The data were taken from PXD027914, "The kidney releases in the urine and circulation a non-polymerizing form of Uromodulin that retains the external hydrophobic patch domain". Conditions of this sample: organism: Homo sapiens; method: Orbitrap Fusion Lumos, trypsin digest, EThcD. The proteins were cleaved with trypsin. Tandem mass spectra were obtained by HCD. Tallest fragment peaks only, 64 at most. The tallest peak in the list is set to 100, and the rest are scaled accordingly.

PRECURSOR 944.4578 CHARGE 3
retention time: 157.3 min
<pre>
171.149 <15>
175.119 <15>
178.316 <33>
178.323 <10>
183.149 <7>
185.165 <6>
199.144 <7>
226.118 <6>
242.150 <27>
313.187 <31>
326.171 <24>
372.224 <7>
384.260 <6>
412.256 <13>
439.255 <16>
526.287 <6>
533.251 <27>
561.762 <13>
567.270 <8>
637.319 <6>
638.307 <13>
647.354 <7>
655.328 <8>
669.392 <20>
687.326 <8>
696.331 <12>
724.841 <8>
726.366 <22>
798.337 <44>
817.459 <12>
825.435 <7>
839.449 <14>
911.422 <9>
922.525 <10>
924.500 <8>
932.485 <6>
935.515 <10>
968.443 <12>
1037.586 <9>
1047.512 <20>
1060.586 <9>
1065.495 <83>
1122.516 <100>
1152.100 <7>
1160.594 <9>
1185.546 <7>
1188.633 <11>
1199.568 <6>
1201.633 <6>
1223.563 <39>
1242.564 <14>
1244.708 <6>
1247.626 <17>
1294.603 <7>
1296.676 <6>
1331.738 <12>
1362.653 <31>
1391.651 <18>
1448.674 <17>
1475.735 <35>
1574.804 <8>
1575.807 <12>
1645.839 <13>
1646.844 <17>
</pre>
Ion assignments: y1 (175.119); y4 (567.270); y5 (638.307); y6 (798.337); y7 (911.422); y8 (968.443); y9 (1065.495); y9++ (533.251); y10 (1122.516); y10++ (561.762); y11 (1223.563); y12 (1294.603); y13 (1391.651); y13++ (696.331); y14 (1448.674); y14++ (724.841); b9 (924.500); b10 (1037.586); y13-H2O++ (687.326); a2 (185.165); internal GPA (226.118); internal ALG (242.150); internal PLD (326.171); internal IPLD (439.255); internal PLDLS (526.287)
Call: VIPLDLSDALGC[+57.0215]EGPATGPGLC[+57.0215]ANFMR
Assignment confidence: 99%
PTMs: carbamidomethylation on C12 and carbamidomethylation on C22 | Elemental formula: C121H195N33O39S3 | Precursor mass error: +2.2 ppm | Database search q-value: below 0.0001 | Residues whose order the peaks leave open: V1-A9, G11-E13, N24-M26